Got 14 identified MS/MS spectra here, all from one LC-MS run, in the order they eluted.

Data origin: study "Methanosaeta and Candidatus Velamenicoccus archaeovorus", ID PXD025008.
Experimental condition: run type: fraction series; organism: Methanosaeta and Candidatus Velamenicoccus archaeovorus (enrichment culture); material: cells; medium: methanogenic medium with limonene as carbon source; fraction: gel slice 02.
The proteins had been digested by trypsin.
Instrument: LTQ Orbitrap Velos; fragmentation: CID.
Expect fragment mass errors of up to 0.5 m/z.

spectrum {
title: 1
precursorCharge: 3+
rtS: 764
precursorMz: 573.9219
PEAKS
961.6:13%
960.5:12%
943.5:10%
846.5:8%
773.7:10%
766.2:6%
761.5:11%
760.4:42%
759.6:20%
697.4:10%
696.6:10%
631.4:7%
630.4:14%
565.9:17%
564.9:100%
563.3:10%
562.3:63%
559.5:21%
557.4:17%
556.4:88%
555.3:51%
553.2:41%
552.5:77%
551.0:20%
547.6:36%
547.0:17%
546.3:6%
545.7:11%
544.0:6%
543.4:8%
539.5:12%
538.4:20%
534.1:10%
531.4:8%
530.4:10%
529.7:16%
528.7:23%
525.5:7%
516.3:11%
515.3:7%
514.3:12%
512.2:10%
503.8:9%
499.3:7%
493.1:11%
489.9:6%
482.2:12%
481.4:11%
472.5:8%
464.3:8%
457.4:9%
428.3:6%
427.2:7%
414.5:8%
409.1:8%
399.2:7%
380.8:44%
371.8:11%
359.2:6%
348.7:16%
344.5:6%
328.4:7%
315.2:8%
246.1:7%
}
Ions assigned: 516.3 [y4], 760.4 [y6], 961.6 [y8], 493.1 [y13³⁺], 359.2 [b3], 559.5 [b5], 630.4 [b6], 759.6 [b7], 846.5 [b8], 960.5 [b9], 499.3 [y4-NH3], 773.7 [b14²⁺ or y14-H2O²⁺], 631.4 [b6 M+1], 761.5 [y6 M+1]
Top hit: RSDSLAESNPM(ox)M(ox)GHR
Est. probability: 98%

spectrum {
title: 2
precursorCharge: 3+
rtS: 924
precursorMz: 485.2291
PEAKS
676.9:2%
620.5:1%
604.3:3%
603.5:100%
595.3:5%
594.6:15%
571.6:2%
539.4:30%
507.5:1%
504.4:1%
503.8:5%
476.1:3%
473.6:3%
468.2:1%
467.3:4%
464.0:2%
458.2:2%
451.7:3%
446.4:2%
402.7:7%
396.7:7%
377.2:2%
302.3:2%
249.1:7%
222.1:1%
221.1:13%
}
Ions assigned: 446.4 [y8²⁺], 503.8 [y9²⁺], 539.4 [y10²⁺], 603.5 [y11²⁺], 402.7 [y11³⁺], 451.7 [y12³⁺], 249.1 [b2], 221.1 [a2], 594.6 [y11-H2O²⁺ or y11-NH3²⁺]
Top hit: TFQADEM(ox)AGSKPR
Est. probability: 90%

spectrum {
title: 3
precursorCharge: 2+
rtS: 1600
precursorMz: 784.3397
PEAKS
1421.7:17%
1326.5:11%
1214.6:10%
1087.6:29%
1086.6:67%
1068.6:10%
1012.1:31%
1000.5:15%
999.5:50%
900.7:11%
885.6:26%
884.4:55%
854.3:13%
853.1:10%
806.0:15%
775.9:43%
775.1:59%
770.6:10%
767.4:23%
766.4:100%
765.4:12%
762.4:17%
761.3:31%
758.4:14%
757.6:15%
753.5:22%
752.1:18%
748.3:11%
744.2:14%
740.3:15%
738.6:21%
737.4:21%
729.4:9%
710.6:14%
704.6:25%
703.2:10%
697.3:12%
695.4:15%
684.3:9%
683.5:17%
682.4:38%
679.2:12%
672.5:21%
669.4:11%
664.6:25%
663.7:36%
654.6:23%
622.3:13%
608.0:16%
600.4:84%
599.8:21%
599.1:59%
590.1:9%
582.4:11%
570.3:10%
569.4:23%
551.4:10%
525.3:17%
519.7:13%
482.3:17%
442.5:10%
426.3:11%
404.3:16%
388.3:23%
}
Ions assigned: 404.3 [y3], 682.4 [y5], 884.4 [y7], 999.5 [y8], 1086.6 [y9], 1214.6 [y10], 608.0 [y10²⁺], 672.5 [y11²⁺], 482.3 [b4], 569.4 [b5], 1421.7 [b12], 1068.6 [y9-H2O], 551.4 [b5-H2O], 753.5 [b7-H2O], 775.1 [parent-H2O²⁺], 570.3 [b5 M+1], 683.5 [y5 M+1], 1000.5 [y8 M+1], 1087.6 [y9 M+1]
Top hit: (pyro)-QIEQSDSDYDKEK
Est. probability: 99%

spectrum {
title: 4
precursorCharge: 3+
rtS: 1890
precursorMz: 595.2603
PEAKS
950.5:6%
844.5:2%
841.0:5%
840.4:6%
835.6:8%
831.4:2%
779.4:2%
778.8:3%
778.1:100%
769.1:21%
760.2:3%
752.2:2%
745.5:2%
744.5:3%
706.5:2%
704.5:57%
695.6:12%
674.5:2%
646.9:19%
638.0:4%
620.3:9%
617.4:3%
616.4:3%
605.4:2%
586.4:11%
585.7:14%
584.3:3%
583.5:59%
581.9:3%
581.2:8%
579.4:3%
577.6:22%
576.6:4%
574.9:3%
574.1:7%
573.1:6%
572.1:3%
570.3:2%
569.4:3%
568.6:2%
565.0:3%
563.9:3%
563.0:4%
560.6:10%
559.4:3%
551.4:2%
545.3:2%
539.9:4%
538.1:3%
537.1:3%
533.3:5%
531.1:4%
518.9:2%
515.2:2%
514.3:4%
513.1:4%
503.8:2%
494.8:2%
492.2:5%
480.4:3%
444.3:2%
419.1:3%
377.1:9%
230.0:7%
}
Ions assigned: 419.1 [y3], 533.3 [y4], 620.3 [y5], 950.5 [y9], 539.9 [y10²⁺], 646.9 [y12²⁺], 704.5 [y13²⁺], 778.1 [y14²⁺], 835.6 [y15²⁺], 230.0 [b2], 377.1 [b3], 492.2 [b4], 605.4 [b5], 706.5 [b6], 503.8 [b9²⁺], 695.6 [y13-H2O²⁺], 769.1 [y14-H2O²⁺]
Top hit: NDFDLTKGDGTSNEDR
Est. probability: 99%

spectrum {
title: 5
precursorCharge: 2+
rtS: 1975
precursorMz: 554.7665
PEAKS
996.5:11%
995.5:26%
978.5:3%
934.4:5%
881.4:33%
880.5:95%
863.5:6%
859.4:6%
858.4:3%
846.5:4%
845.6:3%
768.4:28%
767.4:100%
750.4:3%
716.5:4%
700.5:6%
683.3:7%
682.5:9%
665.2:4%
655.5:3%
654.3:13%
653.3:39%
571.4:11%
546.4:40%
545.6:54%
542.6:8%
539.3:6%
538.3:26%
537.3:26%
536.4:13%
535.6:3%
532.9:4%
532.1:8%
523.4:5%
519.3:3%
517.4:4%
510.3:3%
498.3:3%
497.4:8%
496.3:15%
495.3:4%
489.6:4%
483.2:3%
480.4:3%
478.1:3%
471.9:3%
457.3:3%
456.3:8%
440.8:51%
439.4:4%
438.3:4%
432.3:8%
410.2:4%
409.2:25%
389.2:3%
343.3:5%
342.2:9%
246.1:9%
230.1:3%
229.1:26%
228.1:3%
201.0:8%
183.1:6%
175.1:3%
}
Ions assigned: 175.1 [y1], 246.1 [y2], 409.2 [y3], 538.3 [y4], 653.3 [y5], 767.4 [y6], 880.5 [y7], 440.8 [y7²⁺], 995.5 [y8], 229.1 [b2], 342.2 [b3], 456.3 [b4], 571.4 [b5], 700.5 [b6], 934.4 [b8], 750.4 [y6-NH3], 978.5 [y8-NH3], 438.3 [b4-H2O], 201.0 [a2], 545.6 [parent-H2O²⁺], 410.2 [y3 M+1], 457.3 [b4 M+1], 539.3 [y4 M+1], 654.3 [y5 M+1], 768.4 [y6 M+1], 881.4 [y7 M+1], 996.5 [y8 M+1]
Top hit: IDINDEYAR
Est. probability: 99%

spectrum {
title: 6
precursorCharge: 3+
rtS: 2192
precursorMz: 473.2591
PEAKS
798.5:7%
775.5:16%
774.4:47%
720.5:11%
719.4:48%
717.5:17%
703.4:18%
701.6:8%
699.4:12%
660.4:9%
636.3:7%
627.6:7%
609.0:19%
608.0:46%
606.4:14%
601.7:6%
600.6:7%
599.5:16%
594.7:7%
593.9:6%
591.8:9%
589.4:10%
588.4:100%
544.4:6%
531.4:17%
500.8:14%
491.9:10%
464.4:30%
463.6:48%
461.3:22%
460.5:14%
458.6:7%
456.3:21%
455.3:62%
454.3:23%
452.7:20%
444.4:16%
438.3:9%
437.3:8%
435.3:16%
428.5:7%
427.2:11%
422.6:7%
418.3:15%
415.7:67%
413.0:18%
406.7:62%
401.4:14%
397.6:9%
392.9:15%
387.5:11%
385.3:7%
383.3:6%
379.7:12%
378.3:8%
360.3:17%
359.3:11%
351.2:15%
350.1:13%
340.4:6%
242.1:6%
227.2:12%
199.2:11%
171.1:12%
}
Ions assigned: 418.3 [y4], 531.4 [y5], 588.4 [y6], 701.6 [y7], 351.2 [y7²⁺], 379.7 [y8²⁺], 660.4 [b6], 717.5 [b7], 359.3 [b7²⁺], 415.7 [b8²⁺], 444.4 [b9²⁺], 500.8 [b10²⁺], 544.4 [b11²⁺], 636.3 [b13²⁺], 406.7 [b8-H2O²⁺], 627.6 [b13-H2O²⁺], 435.3 [b9-H2O²⁺ or y13³⁺], 589.4 [y6 M+1]
Top hit: DRTEGTGLGLSIAK
Est. probability: 99%

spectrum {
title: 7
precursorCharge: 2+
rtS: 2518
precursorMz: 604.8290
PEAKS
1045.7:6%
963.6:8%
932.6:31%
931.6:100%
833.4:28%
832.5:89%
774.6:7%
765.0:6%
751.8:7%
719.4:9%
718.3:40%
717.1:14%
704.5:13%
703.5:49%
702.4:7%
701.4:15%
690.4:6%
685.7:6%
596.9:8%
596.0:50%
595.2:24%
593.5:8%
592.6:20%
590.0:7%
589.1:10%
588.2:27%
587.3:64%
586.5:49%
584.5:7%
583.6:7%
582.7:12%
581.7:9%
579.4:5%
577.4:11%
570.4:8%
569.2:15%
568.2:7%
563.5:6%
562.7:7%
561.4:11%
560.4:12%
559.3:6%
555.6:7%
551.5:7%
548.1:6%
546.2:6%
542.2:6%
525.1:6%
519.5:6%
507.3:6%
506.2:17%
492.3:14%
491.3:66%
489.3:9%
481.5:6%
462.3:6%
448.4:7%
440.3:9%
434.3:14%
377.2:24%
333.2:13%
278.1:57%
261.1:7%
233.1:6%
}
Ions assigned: 333.2 [y3], 434.3 [y4], 491.3 [y5], 703.5 [y7], 832.5 [y8], 931.6 [y9], 278.1 [b2], 377.2 [b3], 506.2 [b4], 718.3 [b6], 963.6 [b9], 261.1 [b2-NH3], 489.3 [b4-NH3], 701.4 [b6-NH3], 690.4 [a6], 587.3 [b5-H2O or y6-NH3], 596.0 [parent-H2O²⁺], 492.3 [y5 M+1], 507.3 [b4 M+1], 702.4 [b6-NH3 M+1], 704.5 [y7 M+1], 719.4 [b6 M+1], 833.4 [y8 M+1], 932.6 [y9 M+1]
Top hit: YNVEVLGTSVK
Est. probability: 99%

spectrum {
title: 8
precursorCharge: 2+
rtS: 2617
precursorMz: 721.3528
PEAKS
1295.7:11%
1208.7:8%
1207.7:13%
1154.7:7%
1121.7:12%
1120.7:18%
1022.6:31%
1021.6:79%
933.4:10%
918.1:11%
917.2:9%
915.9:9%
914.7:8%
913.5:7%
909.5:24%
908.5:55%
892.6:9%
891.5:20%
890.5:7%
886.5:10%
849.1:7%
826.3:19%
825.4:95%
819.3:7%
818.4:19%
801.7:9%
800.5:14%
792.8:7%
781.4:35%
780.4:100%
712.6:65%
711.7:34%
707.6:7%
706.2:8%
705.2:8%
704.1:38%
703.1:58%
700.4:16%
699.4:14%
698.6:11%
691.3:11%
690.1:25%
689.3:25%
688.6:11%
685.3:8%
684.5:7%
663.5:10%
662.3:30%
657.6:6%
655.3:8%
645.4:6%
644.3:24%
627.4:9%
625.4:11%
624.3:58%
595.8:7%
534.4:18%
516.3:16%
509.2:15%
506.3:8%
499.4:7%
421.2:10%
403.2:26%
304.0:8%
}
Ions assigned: 509.2 [y4], 624.3 [y5], 780.4 [y7], 908.5 [y8], 1021.6 [y9], 1120.7 [y10], 1207.7 [y11], 421.2 [b4], 534.4 [b5], 662.3 [b6], 818.4 [b8], 933.4 [b9], 1295.7 [b12], 890.5 [y8-H2O], 403.2 [b4-H2O], 516.3 [b5-H2O], 644.3 [b6-H2O], 800.5 [b8-H2O], 506.3 [a5], 712.6 [parent-H2O²⁺], 625.4 [y5 M+1], 663.5 [b6 M+1], 781.4 [y7 M+1], 801.7 [b8-H2O M+1], 819.3 [b8 M+1], 909.5 [y8 M+1], 1022.6 [y9 M+1], 1121.7 [y10 M+1], 1208.7 [y11 M+1]
Top hit: M(ox)SSVLQGVDTNFK
Est. probability: 99%

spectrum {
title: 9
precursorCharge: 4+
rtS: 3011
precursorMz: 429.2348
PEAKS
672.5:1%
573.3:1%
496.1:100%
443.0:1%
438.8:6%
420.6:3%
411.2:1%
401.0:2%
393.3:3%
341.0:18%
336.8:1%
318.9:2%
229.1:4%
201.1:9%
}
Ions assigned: 393.3 [y7²⁺], 438.8 [y12³⁺], 496.1 [y14³⁺], 229.1 [b2], 201.1 [a2]
Top hit: DIGDSKDVVIVAAHFK
Est. probability: 90%

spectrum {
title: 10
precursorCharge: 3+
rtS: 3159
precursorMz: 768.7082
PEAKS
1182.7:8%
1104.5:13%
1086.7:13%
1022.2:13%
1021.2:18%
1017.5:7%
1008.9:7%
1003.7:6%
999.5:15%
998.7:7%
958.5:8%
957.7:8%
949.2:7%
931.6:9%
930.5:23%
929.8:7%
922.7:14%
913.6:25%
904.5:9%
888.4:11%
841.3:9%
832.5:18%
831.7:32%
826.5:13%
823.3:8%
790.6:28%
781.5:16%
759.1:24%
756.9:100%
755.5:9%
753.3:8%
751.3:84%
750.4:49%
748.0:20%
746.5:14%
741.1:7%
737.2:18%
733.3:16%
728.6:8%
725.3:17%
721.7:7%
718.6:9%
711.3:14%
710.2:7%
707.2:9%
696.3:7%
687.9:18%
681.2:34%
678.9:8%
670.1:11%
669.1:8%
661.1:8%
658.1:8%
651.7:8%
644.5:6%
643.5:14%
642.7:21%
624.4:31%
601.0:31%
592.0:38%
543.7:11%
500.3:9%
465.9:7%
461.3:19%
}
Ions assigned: 624.4 [y5], 725.3 [y6], 826.5 [y7], 601.0 [y10²⁺], 687.9 [y12²⁺], 930.5 [b8], 1017.5 [b9], 1104.5 [b10], 790.6 [b14²⁺], 841.3 [b15²⁺], 1182.7 [y10-H2O], 728.6 [y13-H2O²⁺], 781.5 [b14-H2O²⁺], 949.2 [b17-H2O²⁺], 461.3 [y4 or b4], 922.7 [y16²⁺ or b16²⁺], 999.5 [b9-H2O or b18-H2O²⁺], 931.6 [b8 M+1]
Top hit: YPLSQELVSSPYNTTYATNR
Est. probability: 99%

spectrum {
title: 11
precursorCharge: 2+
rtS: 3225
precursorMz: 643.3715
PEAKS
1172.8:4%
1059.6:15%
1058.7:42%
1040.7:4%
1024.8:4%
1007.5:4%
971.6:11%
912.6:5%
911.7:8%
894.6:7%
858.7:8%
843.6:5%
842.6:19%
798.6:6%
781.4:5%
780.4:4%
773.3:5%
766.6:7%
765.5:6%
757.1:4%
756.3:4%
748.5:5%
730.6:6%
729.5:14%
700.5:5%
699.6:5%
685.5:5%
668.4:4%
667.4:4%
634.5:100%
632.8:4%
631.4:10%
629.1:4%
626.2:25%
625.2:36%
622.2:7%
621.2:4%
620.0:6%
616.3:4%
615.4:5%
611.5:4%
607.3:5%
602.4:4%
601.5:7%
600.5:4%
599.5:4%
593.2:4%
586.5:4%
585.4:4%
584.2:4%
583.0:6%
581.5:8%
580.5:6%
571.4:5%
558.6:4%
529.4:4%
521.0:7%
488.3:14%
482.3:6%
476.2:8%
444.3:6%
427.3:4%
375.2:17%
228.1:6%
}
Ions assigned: 375.2 [y3], 488.3 [y4], 601.5 [y5], 729.5 [y6], 842.6 [y7], 971.6 [y8], 1058.7 [y9], 1172.8 [y10], 228.1 [b2], 444.3 [b4], 685.5 [b6], 798.6 [b7], 911.7 [b8], 1040.7 [y9-H2O], 427.3 [b4-NH3], 667.4 [b6-H2O], 668.4 [b6-NH3], 781.4 [b7-NH3], 894.6 [b8-NH3], 634.5 [parent-H2O²⁺], 602.4 [y5 M+1], 730.6 [y6 M+1], 843.6 [y7 M+1], 912.6 [b8 M+1], 1059.6 [y9 M+1]
Top hit: INSELQLIIDK
Est. probability: 99%

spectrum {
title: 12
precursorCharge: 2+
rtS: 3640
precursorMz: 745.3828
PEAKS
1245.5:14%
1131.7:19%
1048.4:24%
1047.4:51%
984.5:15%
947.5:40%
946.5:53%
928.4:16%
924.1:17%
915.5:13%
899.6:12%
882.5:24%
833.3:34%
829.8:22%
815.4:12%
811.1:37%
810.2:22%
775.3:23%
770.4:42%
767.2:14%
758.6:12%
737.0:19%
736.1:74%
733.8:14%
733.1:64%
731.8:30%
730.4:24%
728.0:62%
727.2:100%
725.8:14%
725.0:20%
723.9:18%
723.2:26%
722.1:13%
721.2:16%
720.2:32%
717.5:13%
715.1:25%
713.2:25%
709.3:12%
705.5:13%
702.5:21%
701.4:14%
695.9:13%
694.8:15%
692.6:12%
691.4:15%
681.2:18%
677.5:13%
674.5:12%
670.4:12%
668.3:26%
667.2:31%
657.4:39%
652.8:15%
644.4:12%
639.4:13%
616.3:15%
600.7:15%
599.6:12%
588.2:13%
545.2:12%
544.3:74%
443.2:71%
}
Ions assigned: 443.2 [y4], 544.3 [y5], 657.4 [y6], 770.4 [y7], 984.5 [y9], 1131.7 [y10], 720.2 [b7], 833.3 [b8], 946.5 [b9], 1047.4 [b10], 639.4 [y6-H2O], 815.4 [b8-H2O], 928.4 [b9-H2O], 736.1 [parent-H2O²⁺], 545.2 [y5 M+1], 721.2 [b7 M+1], 947.5 [b9 M+1], 1048.4 [b10 M+1]
Top hit: DGGEFDVLLTPQAK
Est. probability: 90%

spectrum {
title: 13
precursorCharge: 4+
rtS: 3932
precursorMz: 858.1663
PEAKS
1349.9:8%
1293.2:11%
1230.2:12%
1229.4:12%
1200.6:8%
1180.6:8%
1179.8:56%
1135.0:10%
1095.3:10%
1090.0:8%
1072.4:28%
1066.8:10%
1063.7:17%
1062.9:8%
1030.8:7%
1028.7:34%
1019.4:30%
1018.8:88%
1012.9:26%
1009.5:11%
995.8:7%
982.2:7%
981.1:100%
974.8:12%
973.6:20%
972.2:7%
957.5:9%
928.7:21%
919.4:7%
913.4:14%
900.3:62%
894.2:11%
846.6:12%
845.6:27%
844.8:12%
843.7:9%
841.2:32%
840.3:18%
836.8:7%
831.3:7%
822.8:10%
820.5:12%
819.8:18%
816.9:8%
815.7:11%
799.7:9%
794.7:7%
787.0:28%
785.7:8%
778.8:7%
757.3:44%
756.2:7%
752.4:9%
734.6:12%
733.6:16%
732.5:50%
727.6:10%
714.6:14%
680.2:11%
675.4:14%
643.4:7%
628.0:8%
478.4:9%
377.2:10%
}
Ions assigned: 377.2 [y3], 675.4 [y6], 732.5 [y7], 845.6 [y8], 973.6 [y9], 756.2 [b15²⁺], 820.5 [b16²⁺], 928.7 [b18²⁺], 972.2 [b19²⁺], 1028.7 [b20²⁺], 1179.8 [b24²⁺], 787.0 [b24³⁺], 1293.2 [b26²⁺], 1349.9 [b27²⁺], 900.3 [b27³⁺], 957.5 [b29³⁺], 981.1 [b30³⁺], 1018.8 [b31³⁺], 1072.4 [b21²⁺ or y10], 1200.6 [y12 or y23²⁺], 1229.4 [y24²⁺ or b25²⁺], 733.6 [y7 M+1], 846.6 [y8 M+1], 974.8 [y9 M+1]
Top hit: DGIHGATFSSGELTHESESLSSGAVQIGNAITEK
Est. probability: 99%

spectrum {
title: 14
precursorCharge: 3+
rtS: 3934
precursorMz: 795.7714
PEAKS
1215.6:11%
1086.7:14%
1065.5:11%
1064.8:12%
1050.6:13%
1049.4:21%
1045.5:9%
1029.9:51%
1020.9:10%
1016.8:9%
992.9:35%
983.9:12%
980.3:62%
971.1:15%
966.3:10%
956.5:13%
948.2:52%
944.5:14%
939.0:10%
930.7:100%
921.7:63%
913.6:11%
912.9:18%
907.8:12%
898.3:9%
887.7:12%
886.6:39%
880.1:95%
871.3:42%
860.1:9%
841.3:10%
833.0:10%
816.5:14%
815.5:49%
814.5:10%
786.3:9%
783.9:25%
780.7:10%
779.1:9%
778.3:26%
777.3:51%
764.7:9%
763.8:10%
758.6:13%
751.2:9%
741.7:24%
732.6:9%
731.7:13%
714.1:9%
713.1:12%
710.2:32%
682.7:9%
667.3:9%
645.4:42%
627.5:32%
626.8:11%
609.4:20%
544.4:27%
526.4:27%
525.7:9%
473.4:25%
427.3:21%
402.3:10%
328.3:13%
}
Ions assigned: 402.3 [y3], 473.4 [y4], 544.4 [y5], 645.4 [y6], 758.6 [y7], 815.5 [y8], 886.6 [y9], 880.1 [y19²⁺], 930.7 [y20²⁺], 980.3 [y21²⁺], 1029.9 [y22²⁺], 328.3 [b3], 427.3 [b4], 526.4 [b5], 627.5 [b6], 786.3 [b17²⁺], 814.5 [b18²⁺], 871.3 [b19²⁺], 921.7 [b20²⁺], 992.9 [b22²⁺], 1049.4 [b23²⁺], 609.4 [b6-H2O], 948.2 [b21-H2O²⁺], 816.5 [y8 M+1], 887.7 [y9 M+1]
Top hit: TLIVVTPSTDAGTGSVAGLTAALNR
Est. probability: 99%